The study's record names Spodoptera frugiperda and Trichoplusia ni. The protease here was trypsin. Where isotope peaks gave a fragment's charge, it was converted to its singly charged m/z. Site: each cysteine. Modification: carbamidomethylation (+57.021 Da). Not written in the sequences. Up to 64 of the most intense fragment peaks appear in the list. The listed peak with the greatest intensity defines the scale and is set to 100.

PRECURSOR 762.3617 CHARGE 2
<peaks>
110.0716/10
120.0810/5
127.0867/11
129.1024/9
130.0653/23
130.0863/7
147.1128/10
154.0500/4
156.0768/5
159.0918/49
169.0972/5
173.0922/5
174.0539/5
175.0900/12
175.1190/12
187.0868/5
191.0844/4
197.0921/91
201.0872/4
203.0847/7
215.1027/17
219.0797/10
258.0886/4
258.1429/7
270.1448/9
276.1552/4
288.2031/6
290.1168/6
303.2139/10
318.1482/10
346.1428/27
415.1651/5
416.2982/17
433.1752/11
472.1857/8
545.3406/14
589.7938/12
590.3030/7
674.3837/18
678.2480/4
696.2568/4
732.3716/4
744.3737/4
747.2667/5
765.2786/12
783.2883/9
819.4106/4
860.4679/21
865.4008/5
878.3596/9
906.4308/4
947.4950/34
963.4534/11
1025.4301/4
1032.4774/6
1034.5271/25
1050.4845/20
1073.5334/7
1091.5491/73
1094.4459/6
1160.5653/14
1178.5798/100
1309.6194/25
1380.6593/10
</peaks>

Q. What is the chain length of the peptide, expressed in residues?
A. 13 residues.

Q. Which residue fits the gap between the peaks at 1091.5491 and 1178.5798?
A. For a gap of 87.0307, the match is serine (S), with residue mass 87.0320.

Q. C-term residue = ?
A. Residue: lysine (K).

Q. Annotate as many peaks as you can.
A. y1 +K 147.11, y2 +R 303.21, y3 +L 416.30, y4 +E 545.34, y5 +E 674.38, y6 +W 860.47, y7 +S 947.50, y8 +S 1034.53, y9 +G 1091.55, y10 +S 1178.58, y10^2 589.79, y11 +M 1309.62, y12 +A 1380.66, b2 +[Acetyl]-TA 215.10, b3 +M 346.14, b4 +S 433.18, y1-H2O 129.10, y1-NH3 130.09, y9-H2O 1073.53, y10-H2O 1160.57, b2-H2O 197.09, b4-H2O 415.17, b5-H2O 472.19, a3 318.15, int(AM-CO) 175.09, int(MS-CO) 191.08, int(AM) 203.08, int(MS) 219.08, int(AMS) 290.12, immonium W 159.09

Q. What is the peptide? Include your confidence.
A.
- [Acetyl]-TAMSGSSWEELRK [99%]

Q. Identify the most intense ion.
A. The ion observed at m/z 1178.5798 is y10. It represents the last 10 residues (SGSSWEELRK), charge 1+.

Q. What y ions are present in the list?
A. y1, y2, y3, y4, y5, y6, y7, y8, y9, y10, y11 and y12.